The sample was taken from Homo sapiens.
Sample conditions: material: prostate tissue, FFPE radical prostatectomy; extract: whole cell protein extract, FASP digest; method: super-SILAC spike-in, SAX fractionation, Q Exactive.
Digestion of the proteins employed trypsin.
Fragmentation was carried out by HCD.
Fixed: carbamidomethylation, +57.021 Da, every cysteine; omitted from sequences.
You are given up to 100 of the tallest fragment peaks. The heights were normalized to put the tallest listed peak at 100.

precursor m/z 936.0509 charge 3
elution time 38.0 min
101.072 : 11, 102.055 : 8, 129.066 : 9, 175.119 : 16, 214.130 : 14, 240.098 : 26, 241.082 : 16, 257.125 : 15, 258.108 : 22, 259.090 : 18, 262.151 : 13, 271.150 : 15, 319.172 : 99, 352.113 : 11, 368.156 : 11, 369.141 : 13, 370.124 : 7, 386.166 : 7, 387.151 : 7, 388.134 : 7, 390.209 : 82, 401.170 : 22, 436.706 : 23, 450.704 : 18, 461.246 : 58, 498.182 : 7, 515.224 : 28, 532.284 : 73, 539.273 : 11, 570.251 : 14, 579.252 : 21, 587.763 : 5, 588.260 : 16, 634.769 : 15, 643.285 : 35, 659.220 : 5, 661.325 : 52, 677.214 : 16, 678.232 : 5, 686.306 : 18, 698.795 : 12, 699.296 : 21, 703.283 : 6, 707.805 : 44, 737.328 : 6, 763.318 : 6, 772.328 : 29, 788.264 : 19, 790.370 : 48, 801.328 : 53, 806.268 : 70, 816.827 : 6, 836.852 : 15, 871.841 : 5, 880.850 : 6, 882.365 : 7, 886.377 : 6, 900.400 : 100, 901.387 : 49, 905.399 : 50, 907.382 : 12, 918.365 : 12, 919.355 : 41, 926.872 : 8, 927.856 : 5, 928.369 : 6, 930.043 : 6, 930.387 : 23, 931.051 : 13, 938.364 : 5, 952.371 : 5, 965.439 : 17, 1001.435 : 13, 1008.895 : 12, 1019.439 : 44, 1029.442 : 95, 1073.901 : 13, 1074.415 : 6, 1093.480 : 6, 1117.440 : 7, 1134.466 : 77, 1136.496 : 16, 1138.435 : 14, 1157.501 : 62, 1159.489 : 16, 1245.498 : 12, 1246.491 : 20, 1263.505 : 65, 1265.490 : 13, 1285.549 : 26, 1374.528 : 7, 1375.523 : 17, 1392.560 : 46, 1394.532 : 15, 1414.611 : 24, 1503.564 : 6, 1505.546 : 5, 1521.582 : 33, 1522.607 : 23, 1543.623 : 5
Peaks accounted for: {"Imm-Q": 101.072, "Imm-E": 102.055, "internal AG": 129.066, "y1": 175.119, "b2": 214.130, "internal EQ-H2O": 240.098, "internal EE-H2O": 241.082, "internal QQ": 257.125, "internal EQ": 258.108, "internal EE": 259.090, "y2": 262.151, "b3": 271.150, "y3": 319.172, "internal EQQ-H2O": 368.156, "internal QEE-H2O": 369.141, "internal EEE-H2O": 370.124, "internal EQQ": 386.166, "internal QEE": 387.151, "internal EEE": 388.134, "y4": 390.209, "b9++": 401.170, "b10++": 450.704, "y5": 461.246, "b11++": 515.224, "y6": 532.284, "b7": 539.273, "b12-H2O++": 570.251, "b12++": 579.252, "b13-NH3++": 634.769, "b13++": 643.285, "y7": 661.325, "b8": 686.306, "b14-H2O++": 698.795, "b14-NH3++": 699.296, "b14++": 707.805, "b9-CH4SO": 737.328, "b15-H2O++": 763.318, "b15++": 772.328, "y8": 790.370, "b9": 801.328, "y15-NH3++": 816.827, "b16++": 836.852, "y16-NH3++": 880.850, "b10": 900.400, "y9": 905.399, "precursor-H2O+++": 930.043, "precursor-NH3+++": 930.387, "b11-CH4SO": 965.439, "y10-H2O": 1001.435, "b19++": 1008.895, "y10": 1019.439, "b11": 1029.442, "y11-NH3": 1117.440, "y11": 1134.466, "b12": 1157.501, "y12-H2O": 1245.498, "y12-NH3": 1246.491, "y12": 1263.505, "b13": 1285.549, "y13-H2O": 1374.528, "y13-NH3": 1375.523, "y13": 1392.560, "b14": 1414.611, "y14-H2O": 1503.564, "y14": 1521.582}
Top hit: RGGPGGGM[+15.9949]DVEQQEEEDNDEEAAAGSR
Reliability: high, 99%
Mods: oxidation on M8 | Formula: C107H168N36O51S | Monoisotopic mass: 2805.1380 Da | Mass error: -2.5 ppm | Explained intensity: 78% | Cleavages seen: 22 of 26 | From protein: BLOC-1-related complex subunit 6 (BORCS6, Q96GS4) | Position in protein: 128-154 | Observed mass: 2805.131 Da | Order not shown by the fragments: R1-G2, P4-G7